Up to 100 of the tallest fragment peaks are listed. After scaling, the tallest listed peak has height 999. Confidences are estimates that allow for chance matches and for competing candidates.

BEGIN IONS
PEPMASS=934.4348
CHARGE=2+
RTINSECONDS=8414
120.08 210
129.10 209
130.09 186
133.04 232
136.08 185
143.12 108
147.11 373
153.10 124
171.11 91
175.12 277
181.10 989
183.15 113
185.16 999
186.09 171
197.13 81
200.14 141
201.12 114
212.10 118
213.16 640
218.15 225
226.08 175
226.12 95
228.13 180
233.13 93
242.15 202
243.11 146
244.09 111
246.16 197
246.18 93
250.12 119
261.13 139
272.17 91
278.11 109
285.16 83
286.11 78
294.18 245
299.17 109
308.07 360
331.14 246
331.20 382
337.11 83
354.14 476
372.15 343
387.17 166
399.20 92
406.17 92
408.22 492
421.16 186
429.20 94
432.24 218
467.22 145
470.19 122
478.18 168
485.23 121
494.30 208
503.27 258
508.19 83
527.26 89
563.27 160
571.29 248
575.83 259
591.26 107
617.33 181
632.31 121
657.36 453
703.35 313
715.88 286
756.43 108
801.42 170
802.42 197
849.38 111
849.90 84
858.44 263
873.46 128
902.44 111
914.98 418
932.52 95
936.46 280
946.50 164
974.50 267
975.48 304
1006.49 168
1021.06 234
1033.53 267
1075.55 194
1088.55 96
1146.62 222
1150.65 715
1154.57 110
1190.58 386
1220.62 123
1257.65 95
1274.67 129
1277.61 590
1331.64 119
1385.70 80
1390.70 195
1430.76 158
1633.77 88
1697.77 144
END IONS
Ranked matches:
- AVC[Carbamidomethyl]M[Oxidation]LSN[Deamidated]TTAVAEAWAR - 0.99
Mods: carbamidomethylation on C3, oxidation on M4 and deamidation on N7; Precursor mass error: -2.9 ppm; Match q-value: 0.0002; From protein: Tubulin alpha-1C chain (TUBA1C, Q9BQE3); Position in protein: 374-390; Organism: Homo sapiens; Measured neutral mass: 1866.855 Da
Explained peaks: y1 +R 175.12; y2 +A 246.16; y3 +W 432.24; y4 +A 503.27; y5 +E 632.31; y6 +A 703.35; y7 +V 802.42; y8 +A 873.46; y9 +T 974.50; y10 +T 1075.55; y11 +N[Deamidated] 1190.58; y12 +S 1277.61; y13 +L 1390.70; y15 +C[Carbamidomethyl]M[Oxidation] 1697.77; y15++ 849.38; b2 +AV 171.11; b3 +C[Carbamidomethyl] 331.14; b4 +M[Oxidation] 478.18; b5 +L 591.26; y15-CH4SO 1633.77; b2-H2O 153.10; b5-CH4SO 527.26; a2 143.12; a5 563.27; precursor-CH4SO++ 902.44; int AVA 242.15; int EAW 387.17; int C[Carbamidomethyl]M[Oxidation]L 421.16; int C[Carbamidomethyl]M[Oxidation]LS 508.19; C(cam) immonium 133.04

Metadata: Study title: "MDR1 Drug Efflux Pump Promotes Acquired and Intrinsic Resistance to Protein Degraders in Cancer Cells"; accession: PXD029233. Taxonomy: Homo sapiens. Sample conditions: strain: SUM159; material: cancer cells; resistance: MZ1-resistant; extract: total proteome. Digestion: trypsin. Which fragmentation method? HCD.